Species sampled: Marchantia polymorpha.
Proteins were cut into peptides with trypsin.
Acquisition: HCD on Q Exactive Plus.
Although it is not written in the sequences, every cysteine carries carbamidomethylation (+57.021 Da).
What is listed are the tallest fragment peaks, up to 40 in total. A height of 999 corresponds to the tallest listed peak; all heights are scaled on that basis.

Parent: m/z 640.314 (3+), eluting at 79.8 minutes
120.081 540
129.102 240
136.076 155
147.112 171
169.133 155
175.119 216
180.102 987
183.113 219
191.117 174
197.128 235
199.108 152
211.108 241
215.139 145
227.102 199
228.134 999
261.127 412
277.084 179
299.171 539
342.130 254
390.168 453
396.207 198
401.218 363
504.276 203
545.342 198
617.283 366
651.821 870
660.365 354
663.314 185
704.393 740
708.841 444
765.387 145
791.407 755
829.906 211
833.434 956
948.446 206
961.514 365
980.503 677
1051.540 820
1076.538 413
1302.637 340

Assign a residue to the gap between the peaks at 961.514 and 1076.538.
Measured gap 115.024 versus residue mass 115.027: a match to asparagine (N) with deamidation.

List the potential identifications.
IM[+15.9949]EINPEN[+0.9840]GIMDELRK, firm

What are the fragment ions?
y11²⁺ at 651.82, y6 at 791.41, b3 at 390.17, y12²⁺ at 708.84, y9 at 1076.54, b2 at 261.13, y8 at 961.51, y5 at 660.37, y11 at 1302.64, int PEN[+0.9840] at 342.13, y1-H2O at 129.10, b2-CH4SO at 197.13, y14²⁺ at 829.91, y4 at 545.34, y6²⁺ at 396.21, y1 at 147.11, y13²⁺ at 765.39